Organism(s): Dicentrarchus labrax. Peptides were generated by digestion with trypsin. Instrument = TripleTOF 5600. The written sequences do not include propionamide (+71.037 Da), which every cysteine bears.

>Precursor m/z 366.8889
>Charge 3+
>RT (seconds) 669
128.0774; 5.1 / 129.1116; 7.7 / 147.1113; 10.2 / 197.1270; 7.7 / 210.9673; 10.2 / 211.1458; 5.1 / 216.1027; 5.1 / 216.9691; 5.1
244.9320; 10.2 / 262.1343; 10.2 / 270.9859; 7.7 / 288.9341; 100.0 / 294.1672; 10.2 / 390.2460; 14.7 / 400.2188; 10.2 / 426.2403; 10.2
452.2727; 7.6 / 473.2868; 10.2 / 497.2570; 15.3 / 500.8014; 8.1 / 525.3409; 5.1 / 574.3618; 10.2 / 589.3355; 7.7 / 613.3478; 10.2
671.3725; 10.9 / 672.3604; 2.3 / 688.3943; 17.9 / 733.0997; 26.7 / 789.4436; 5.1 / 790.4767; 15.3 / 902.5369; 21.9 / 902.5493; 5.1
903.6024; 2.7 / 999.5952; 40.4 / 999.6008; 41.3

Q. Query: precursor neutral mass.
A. 1097.645 Da, the result of (m/z minus 1.00728) times 3.

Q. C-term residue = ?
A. Lysine, K.

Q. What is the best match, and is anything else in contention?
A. {"VPLTNAIKDK": "almost certain"}

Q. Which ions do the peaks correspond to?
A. [(147.1113, "y1"), (197.1270, "b2"), (400.2188, "int. LTNA"), (574.3618, "y5"), (671.3725, "y6-NH3"), (688.3943, "y6"), (789.4436, "y7"), (902.5369, "y8"), (999.5952, "y9")]

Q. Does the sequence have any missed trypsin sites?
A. 1, namely after K8.

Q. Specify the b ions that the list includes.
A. b2.

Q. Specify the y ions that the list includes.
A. y1, y5, y6, y7, y8 and y9.

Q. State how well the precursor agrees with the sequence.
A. m/z calculated: 366.8888. Resulting error: +0.4 ppm.